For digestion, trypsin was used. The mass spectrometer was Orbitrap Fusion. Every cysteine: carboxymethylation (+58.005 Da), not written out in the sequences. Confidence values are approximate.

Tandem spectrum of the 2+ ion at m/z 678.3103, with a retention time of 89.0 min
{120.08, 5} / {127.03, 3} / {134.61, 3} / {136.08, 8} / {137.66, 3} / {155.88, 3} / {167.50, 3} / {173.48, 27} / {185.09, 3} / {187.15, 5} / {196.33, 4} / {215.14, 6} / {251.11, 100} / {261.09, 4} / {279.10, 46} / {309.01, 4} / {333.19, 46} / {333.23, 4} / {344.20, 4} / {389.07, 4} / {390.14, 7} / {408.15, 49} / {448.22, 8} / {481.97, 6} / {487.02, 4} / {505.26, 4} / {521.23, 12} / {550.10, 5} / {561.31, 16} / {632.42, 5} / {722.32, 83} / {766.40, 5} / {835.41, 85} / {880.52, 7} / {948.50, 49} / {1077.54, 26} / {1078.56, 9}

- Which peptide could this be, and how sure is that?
  DYELLCLDGTR
Conf.: confident

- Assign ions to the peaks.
  136.08 Imm-Y, 251.11 a2, 261.09 b2-H2O, 279.10 b2, 333.19 y3, 390.14 b3-H2O, 408.15 b3, 448.22 y4, 521.23 b4, 561.31 y5, 722.32 y6, 835.41 y7, 948.50 y8, 1077.54 y9

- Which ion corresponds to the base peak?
  m/z: 251.11 | Ion: a2 | Description: the first 2 residues (DY), charge 1+, minus CO

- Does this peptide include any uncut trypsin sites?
  The peptide contains none.

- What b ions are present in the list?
  b2, b3 and b4.

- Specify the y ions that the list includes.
  y3, y4, y5, y6, y7, y8 and y9.